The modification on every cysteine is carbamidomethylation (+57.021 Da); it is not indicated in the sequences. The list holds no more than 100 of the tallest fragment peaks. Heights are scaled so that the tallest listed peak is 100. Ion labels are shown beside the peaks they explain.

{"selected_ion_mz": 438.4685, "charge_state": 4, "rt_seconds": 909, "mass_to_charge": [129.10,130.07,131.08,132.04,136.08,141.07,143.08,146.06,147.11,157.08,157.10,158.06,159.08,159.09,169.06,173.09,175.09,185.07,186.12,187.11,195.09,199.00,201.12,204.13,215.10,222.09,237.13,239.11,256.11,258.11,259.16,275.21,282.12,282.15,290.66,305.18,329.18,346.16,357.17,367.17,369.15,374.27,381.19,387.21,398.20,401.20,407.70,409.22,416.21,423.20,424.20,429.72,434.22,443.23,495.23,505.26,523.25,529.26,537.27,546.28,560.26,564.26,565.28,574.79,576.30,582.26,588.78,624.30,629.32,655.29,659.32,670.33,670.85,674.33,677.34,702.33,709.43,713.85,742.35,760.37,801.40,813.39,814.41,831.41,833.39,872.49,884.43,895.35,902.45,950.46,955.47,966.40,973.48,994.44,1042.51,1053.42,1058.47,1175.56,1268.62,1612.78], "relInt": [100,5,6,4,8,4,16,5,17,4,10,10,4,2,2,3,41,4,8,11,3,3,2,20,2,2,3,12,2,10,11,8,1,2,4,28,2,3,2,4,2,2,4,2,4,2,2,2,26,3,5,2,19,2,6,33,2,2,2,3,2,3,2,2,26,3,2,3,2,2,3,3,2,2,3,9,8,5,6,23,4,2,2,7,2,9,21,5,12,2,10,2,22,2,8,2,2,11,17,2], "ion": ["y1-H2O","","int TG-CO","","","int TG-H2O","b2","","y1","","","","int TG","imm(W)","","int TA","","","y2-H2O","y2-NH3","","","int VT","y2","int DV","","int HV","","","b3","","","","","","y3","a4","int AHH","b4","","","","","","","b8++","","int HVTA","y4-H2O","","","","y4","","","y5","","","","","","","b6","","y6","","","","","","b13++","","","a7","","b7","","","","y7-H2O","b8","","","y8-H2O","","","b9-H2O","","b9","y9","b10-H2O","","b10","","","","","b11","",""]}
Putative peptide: AADVAHHVTAW(ox)AAETGK, high, 90%
Molecular formula: C76H115N23O25; Precursor error: +0.8 ppm; Explained intensity: 63%; Backbone bonds with an ion: 14 of 16; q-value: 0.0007; Protein: PH domain-containing protein (SMACR_00211, A0A8S9A1B3); Neutral mass: 1749.845 Da; Residues whose order the peaks leave open: A5-H6

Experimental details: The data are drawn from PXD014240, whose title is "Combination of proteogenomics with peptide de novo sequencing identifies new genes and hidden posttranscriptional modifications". The biological material was derived from Sordaria macrospora. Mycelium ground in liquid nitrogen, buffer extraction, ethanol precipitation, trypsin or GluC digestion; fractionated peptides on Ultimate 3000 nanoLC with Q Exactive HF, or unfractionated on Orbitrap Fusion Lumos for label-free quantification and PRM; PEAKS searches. Recorded for this sample: strain: R19027 (wild type); genotype: wild type; genome: PRJNA391581; material: mycelium; time: 7 days; medium: BMM liquid medium; method: trypsin digestion, pH 8. The proteins underwent trypsin digestion.